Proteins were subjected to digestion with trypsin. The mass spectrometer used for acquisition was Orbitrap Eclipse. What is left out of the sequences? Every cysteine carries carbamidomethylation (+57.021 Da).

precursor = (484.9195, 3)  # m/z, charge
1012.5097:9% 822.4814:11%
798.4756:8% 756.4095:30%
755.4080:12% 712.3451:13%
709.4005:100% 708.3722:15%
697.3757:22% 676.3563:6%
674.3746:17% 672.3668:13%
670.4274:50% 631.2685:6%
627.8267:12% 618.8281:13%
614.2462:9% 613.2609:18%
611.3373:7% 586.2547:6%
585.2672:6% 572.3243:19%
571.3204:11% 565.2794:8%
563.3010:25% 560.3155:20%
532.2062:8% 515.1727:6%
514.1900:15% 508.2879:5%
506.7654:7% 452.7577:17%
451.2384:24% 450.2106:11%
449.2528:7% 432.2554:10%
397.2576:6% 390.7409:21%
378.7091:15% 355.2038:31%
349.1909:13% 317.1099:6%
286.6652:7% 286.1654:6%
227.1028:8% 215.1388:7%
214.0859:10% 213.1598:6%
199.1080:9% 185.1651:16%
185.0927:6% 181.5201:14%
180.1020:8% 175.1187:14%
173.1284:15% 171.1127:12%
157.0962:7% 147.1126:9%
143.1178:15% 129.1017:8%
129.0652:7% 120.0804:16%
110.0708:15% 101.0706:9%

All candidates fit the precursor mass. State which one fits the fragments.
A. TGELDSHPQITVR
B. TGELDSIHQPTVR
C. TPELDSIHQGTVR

TPELDSIHQGTVR, choice C. b and y ions that find a matching peak: 2 for A, 2 for B and 12 for C.

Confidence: secure
Assignments: y1 (175.1187), y4 (432.2554), y5 (560.3155), y6 (697.3757), y6(2+) (349.1909), y8(2+) (449.2528), y9 (1012.5097), y9(2+) (506.7654), y10(2+) (563.3010), y11(2+) (627.8267), y12(2+) (676.3563), y12(3+) (451.2384), b2 (199.1080), y11-18(2+) (618.8281), a2 (171.1127), immonium Q (101.0706), immonium H (110.0708)